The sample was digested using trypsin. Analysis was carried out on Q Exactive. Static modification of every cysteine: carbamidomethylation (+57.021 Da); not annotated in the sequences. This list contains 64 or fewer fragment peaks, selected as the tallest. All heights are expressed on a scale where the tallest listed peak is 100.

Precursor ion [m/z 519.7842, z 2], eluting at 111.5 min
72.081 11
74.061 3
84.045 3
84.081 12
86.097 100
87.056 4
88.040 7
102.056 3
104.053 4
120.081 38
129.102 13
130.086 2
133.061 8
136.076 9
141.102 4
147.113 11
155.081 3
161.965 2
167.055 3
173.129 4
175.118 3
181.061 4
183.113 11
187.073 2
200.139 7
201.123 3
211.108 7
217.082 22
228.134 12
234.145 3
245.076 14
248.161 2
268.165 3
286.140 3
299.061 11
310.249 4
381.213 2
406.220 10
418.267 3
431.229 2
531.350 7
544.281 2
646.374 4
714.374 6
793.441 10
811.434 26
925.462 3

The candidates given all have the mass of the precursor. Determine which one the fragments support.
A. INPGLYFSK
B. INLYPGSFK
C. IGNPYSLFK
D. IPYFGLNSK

Candidate A: INPGLYFSK.

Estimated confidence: high, 99%
Matched peaks:
y1 +K 147.11
y2 +S 234.15
y3 +F 381.21
y4 +Y 544.28
y6 +GL 714.37
y7 +P 811.43
y7++ 406.22
y8 +N 925.46
b2 +IN 228.13
y1-H2O 129.10
y1-NH3 130.09
b2-NH3 211.11
a2 200.14
PG internal 155.08
PGL internal 268.17
PGLY internal 431.23
immonium K-NH3 84.08
immonium L/I 86.10
immonium N 87.06
immonium F 120.08
immonium Y 136.08
Probably co-isolated: DEFDLGITK (2+, m/z 519.26): b2 245.08, y2 248.16, y4 418.27, y5 531.35, y6 646.37, y7 793.44